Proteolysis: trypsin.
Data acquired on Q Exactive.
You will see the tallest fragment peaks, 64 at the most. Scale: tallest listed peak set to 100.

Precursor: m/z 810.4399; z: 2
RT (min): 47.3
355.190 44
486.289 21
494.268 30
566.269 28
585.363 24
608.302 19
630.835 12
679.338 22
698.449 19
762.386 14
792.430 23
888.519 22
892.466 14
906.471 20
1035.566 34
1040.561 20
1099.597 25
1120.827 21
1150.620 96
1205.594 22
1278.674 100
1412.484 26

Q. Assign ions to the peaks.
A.
* 486.289 = y4
* 585.363 = y5 +V
* 698.449 = y6 +L
* 888.519 = y7 +W[Trp->Kynurenin]
* 1150.620 = y9 +DF
* 1278.674 = y10 +Q
* 630.835 = y10-H2O²⁺

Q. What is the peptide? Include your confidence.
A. ELVQDFW[Trp->Kynurenin]LVIEPK (prob. 0.90)

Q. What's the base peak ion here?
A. That's y10 at m/z 1278.674, in other words the last 10 residues (QDFWLVIEPK), charge 1+.

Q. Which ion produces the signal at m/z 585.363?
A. The peak at m/z 585.363 comes from y5, that is, the last 5 residues (VIEPK), charge 1+.

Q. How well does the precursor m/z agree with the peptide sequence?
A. Computed m/z 810.4376, giving +2.8 ppm error.

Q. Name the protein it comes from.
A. Protein YCF54, chloroplastic (YCF54, Q9LVM3), residues 108 to 120 (not unique: other genes encoding it, 1).